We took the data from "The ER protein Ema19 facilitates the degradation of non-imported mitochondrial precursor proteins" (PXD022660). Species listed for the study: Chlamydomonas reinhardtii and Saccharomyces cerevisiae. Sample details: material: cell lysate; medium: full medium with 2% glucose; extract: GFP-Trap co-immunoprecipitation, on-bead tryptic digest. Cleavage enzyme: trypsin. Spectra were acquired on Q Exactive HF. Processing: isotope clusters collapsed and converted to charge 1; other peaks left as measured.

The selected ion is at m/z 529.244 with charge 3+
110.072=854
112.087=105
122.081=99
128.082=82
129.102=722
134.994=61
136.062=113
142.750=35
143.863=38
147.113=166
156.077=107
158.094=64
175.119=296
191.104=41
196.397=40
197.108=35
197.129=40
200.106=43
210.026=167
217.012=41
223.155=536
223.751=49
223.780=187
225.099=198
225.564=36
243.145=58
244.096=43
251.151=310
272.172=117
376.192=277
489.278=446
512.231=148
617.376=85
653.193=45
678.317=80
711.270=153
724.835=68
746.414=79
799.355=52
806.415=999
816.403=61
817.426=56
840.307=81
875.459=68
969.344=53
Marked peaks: y1 +R at 175.119; y3 +SN at 376.192; y4 +I at 489.278; y5 +K at 617.376; y6 +E at 746.414; y7 +E at 875.459; y12^2 at 724.835; b2 +HS at 225.099; b6 at 711.270; b7 +E at 840.307; b8 +E at 969.344; y1-17 at 158.094; imm(H) at 110.072; imm(R-17) at 112.087
Peptide: HSNEQDEEKISNR
Match probability: 99%
Other possibilities: -
Matched intensity: 38%
Cleavages seen: 8 of 12
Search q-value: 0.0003
Observed mass: 1584.710 Da